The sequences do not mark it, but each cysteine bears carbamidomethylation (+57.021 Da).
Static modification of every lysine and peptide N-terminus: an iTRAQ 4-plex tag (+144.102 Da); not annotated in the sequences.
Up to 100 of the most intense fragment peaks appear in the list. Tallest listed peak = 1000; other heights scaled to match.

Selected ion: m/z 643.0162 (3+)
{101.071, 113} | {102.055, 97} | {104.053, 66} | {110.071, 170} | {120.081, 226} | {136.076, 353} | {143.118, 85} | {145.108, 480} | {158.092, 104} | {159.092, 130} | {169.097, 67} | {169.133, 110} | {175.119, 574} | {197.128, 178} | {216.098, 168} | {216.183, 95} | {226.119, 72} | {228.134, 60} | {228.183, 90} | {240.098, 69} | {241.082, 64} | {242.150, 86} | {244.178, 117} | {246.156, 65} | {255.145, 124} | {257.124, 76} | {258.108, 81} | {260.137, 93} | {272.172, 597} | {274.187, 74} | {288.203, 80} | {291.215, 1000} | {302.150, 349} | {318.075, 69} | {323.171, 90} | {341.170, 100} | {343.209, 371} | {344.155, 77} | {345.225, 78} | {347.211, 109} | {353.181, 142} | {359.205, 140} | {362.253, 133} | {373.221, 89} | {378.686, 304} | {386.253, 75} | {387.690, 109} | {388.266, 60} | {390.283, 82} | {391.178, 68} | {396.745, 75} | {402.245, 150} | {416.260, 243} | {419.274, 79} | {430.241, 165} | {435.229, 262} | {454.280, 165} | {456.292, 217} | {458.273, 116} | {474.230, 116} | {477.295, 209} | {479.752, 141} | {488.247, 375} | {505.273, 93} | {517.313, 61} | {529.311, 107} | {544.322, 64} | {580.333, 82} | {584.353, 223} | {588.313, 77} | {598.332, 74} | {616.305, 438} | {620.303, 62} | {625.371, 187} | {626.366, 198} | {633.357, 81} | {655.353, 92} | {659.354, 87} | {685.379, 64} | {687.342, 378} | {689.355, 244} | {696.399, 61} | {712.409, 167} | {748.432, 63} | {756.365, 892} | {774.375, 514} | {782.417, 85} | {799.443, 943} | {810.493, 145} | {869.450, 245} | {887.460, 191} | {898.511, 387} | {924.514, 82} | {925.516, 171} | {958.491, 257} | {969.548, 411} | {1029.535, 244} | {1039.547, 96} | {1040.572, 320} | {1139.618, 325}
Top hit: DLDQASLAAVSQQLAPR [confident, 99%]
Modified residues: only the fixed ones; Molecular formula: C79[13C]3H139N24[15N]O28; Precursor mass error: -1.3 ppm; Explained intensity: 49%; Bond coverage: 16 of 16; Protein: Talin-1 (Tln1, P26039); Position in protein: 1674-1690; Protein's organism: Mus musculus
Assigned peaks:
m/z 101.071: immonium Q
m/z 145.108: tag ion
m/z 158.092: y1-NH3
m/z 169.097: AP internal
m/z 175.119: y1
m/z 216.098: SQ internal
m/z 242.150: QL internal
m/z 255.145: y2-NH3
m/z 257.124: QQ internal
m/z 260.137: b1
m/z 272.172: y2
m/z 343.209: y3
m/z 344.155: SQQ internal
m/z 345.225: a2
m/z 373.221: b2
m/z 456.292: y4
m/z 488.247: b3
m/z 584.353: y5
m/z 588.313: a4
m/z 616.305: b4
m/z 687.342: b5
m/z 712.409: y6
m/z 756.365: b6-H2O
m/z 774.375: b6
m/z 782.417: y7-NH3
m/z 799.443: y7
m/z 869.450: b7-H2O
m/z 887.460: b7
m/z 898.511: y8
m/z 958.491: b8
m/z 969.548: y9
m/z 1029.535: b9

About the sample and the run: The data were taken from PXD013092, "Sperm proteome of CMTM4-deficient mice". Sample species: Mus musculus. Conditions of this sample: material: sperm; itraq mix: Cmtm4 knockout and wild type. Digest: trypsin. Run on Q Exactive.